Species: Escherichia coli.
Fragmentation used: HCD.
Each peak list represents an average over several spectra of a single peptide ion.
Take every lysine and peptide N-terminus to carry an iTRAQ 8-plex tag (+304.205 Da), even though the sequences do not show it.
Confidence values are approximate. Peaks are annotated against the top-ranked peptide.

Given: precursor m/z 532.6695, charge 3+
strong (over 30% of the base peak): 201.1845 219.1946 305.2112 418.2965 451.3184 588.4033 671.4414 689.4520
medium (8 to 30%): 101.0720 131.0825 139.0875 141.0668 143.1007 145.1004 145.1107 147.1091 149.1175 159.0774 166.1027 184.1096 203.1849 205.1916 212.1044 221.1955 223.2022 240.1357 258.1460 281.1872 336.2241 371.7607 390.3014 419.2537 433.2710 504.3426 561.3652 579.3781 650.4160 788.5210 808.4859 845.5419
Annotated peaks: y1 +K (451.3184), y2 +Q (579.3781), y3 +A (650.4160), y5 +GT (808.4859), b1 +L (418.2965), b3 +IG (588.4033), b4 +T (689.4520), b5 +V (788.5210), b6 +G (845.5419), y2-H2O (561.3652), b4-H2O (671.4414), a1 (390.3014), int. GT-CO (131.0825), int. GT-H2O (141.0668), int. GT (159.0774), int. GTV-H2O (240.1357), int. GTV (258.1460), imm(Q) (101.0720), whole tag (305.2112)
Call: LIGTVGTAQK
Reliability: very strong
PTMs: only the fixed ones
Formula: C57[13C]14H126N18[15N]2O20
Intensity explained: 59%